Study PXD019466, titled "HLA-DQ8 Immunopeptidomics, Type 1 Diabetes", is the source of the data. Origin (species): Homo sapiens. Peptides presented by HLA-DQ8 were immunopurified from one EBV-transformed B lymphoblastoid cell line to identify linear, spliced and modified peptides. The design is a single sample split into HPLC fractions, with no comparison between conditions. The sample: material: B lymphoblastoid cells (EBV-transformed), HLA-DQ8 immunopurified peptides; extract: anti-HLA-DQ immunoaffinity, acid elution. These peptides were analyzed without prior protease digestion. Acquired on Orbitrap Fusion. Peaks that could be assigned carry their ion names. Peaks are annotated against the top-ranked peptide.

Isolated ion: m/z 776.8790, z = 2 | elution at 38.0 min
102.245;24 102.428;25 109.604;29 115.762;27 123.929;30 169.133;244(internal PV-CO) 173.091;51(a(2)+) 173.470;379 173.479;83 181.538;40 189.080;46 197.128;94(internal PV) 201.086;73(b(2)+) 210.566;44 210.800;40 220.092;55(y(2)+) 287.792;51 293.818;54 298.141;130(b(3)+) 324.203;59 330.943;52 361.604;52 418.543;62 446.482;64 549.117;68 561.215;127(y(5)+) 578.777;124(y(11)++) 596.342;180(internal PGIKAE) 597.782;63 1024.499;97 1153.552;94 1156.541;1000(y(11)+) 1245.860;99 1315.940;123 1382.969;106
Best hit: AEPVPGIKAEPDESN - 90%
Modified residues: none | Molecular formula: C66H105N17O26 | Calculated monoisotopic mass: 1551.7417 Da | Precursor error: +1.1 ppm | Explained intensity: 53% | Observed mass: 1551.743 Da | Residues the ladder does not order: A1-E2, P5-E10, P11-E13, S14-N15